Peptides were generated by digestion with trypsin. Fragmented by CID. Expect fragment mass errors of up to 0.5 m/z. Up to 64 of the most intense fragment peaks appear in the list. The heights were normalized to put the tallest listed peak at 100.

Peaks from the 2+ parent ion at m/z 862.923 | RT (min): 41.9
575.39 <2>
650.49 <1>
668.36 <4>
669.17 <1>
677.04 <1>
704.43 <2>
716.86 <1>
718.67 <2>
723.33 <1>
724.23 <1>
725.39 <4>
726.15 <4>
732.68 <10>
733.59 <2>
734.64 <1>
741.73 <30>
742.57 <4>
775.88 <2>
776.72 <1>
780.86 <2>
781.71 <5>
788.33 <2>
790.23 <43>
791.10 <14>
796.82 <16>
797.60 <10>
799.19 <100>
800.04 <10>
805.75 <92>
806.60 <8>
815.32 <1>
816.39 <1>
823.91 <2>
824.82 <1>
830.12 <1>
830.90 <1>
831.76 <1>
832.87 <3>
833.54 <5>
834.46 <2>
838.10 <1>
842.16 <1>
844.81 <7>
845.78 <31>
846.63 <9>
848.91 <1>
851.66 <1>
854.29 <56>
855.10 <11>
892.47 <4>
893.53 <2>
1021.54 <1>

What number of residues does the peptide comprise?
Residues: 13.

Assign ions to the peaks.
- 892.47: y_7+
- 805.75: y_12++
- 575.39: b_4+
- 833.54: b_6+ +EE
- 790.23: b_12++
- 854.29: parent-H2O++
- 834.46: b_6+ isotope
- 893.53: y_7+ isotope

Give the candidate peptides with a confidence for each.
DFRREENQFLNEK - 0.99